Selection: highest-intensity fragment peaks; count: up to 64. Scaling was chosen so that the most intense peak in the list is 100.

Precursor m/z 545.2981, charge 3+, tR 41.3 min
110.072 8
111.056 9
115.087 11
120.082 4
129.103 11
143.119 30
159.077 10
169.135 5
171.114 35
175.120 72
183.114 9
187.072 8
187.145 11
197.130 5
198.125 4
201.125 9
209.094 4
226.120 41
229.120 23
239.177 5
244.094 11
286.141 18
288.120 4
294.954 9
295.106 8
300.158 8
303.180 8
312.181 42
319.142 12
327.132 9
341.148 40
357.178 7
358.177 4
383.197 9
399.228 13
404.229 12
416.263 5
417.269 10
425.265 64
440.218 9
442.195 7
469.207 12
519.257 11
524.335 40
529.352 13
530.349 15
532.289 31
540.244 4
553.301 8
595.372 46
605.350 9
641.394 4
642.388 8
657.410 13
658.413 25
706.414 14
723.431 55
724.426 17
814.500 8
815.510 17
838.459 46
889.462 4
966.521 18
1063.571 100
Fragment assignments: 175.12 y1; 312.18 y2; 425.27 y3; 524.34 y4; 595.37 y5; 723.43 y6; 838.46 y7; 966.52 y8; 1063.57 y9; 532.29 y9^2; 171.11 b2; 399.23 b4; 553.30 b6-H2O; 143.12 a2; 159.08 internal-DA-CO; 187.07 internal-DA; 198.13 internal-PQ-CO; 201.13 internal-LD-CO; 226.12 internal-PQ; 229.12 internal-LD; 244.09 internal-QD; 286.14 internal-GLD; 288.12 internal-DAT; 300.16 internal-LDA; 341.15 internal-PQD; 357.18 internal-GLDA; 442.20 internal-TPQD; 469.21 internal-PQDQ; 540.24 internal-PQDQA; 110.07 imm H
Candidate: LGLDATPQDQAVLHR
Assignment confidence: 99%
Mods: none | Molecular formula: C70H116N22O23 | Precursor error: +8.6 ppm | Share of listed intensity explained: 71% | Bond coverage: 11 of 14

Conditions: This sample is of Homo sapiens origin. Precursors were fragmented using HCD.